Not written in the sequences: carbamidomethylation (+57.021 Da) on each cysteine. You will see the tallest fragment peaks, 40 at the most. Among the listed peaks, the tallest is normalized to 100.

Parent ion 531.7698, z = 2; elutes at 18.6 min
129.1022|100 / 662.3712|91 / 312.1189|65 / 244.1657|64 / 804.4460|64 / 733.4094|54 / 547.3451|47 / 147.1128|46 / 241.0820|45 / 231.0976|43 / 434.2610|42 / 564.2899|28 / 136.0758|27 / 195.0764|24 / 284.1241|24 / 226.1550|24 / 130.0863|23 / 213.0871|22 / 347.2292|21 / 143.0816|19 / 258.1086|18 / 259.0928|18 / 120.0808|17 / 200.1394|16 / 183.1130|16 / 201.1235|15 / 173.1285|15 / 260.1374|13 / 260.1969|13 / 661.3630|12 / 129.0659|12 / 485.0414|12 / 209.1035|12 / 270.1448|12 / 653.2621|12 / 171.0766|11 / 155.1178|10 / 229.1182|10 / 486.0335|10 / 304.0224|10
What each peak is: {"y1": 147.1128, "y2": 260.1969, "y3": 347.2292, "y4": 434.2610, "y5": 547.3451, "y6": 662.3712, "y7": 733.4094, "y8": 804.4460, "b2": 259.0928, "y1-H2O": 129.1022, "y1-NH3": 130.0863, "b2-H2O": 241.0820, "b3-H2O": 312.1189, "a2": 231.0976, "internal AA": 143.0816, "internal LS-CO": 173.1285, "internal LS-H2O": 183.1130, "internal LS": 201.1235, "internal DL": 229.1182, "internal AAD": 258.1086}
Shortlist:
1) EEAADLSSLK [firm, 99%]
Modified residues: none; Molecular formula: C44H75N11O19; Mass error: +0.9 ppm; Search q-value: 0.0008; From protein: Peroxiredoxin-like 2A (PRXL2A, Q9BRX8); Position in protein: 90-99; Order not shown by the fragments: none

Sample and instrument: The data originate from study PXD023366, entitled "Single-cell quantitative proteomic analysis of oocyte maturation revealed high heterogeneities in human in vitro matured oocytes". The specimen is from Homo sapiens. Recorded for this sample: material: oocyte (single cell); time: metaphase II; treatment: in vivo maturation. Protein digestion was performed with trypsin. Data were collected with HCD fragmentation on Q Exactive HF.